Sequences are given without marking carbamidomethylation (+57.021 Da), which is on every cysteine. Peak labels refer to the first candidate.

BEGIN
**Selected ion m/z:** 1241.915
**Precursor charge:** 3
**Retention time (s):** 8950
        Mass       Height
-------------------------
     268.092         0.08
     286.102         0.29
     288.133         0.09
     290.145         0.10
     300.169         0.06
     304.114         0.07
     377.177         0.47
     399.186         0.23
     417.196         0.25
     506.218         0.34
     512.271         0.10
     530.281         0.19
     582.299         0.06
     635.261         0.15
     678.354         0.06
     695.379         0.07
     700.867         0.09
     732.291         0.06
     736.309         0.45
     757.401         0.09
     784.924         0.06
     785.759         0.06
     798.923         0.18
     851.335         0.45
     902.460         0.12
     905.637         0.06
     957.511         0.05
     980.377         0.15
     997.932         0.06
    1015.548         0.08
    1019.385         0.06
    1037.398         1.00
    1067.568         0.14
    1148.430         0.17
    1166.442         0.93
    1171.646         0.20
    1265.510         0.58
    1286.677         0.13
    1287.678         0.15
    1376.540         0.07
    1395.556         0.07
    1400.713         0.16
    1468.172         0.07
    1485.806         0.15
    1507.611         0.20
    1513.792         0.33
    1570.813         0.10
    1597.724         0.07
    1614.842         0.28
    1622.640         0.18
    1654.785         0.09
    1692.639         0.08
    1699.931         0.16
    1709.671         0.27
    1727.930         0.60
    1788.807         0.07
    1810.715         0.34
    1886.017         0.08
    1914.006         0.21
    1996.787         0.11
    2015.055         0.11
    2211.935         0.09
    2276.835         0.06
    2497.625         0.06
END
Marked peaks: 290.145: y2 +RD | 377.177: y3 +S | 506.218: y4 +E | 635.261: y5 +E | 736.309: y6 +T | 851.335: y7 +D | 980.377: y8 +E | 1037.398: y9 +G | 1166.442: y10 +E | 1265.510: y11 +V | 1507.611: y13 +NQ | 1622.640: y14 +D | 1709.671: y15 +S | 1810.715: y16 +T | 1996.787: y17 +W | 1468.172: y25^2 | 1597.724: y27^2 +MQ | 304.114: b3 +DST | 417.196: b4 +L | 530.281: b5 +I | 902.460: b8 +MQL | 1015.548: b9 +L | 1171.646: b10 +R | 1286.677: b11 +D | 1400.713: b12 +N | 700.867: b12^2 | 1513.792: b13 +L | 757.401: b13^2 | 1614.842: b14 +T | 1727.930: b15 +L | 1914.006: b16 +W | 957.511: b16^2 | 2015.055: b17 +T | 1019.385: y9-H2O | 1148.430: y10-H2O | 1376.540: y12-NH3 | 1692.639: y15-NH3 | 286.102: b3-H2O | 399.186: b4-H2O | 512.271: b5-H2O | 798.923: b14-H2O^2 | 1485.806: a13 | 1699.931: a15 | 1886.017: a16 | 288.133: internal WT | 300.169: internal LW | 1287.678: b11 13C
First choice: DSTLIMQLLRDNLTLWTSDNQVEGEDTEESRD
Match confidence: confident
Modified residues: none
Backbone bonds with an ion: 26 of 31
Source protein: Tyrosine 3-monooxygenase/tryptophan 5-monooxygenase activation protein, beta polypeptide like (LOC115567184, A0A671V5M6)
Position in protein: 217-248
Protein's organism: Sparus aurata
Neutral mass: 3722.723 Da
Order not shown by the fragments: D1-T3, M6-Q7, N20-Q21, R31-D32

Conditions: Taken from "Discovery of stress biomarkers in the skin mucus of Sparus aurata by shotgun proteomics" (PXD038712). The material is from Sparus aurata. Digestion was done with trypsin. The experiment used Q Exactive as its mass spectrometer.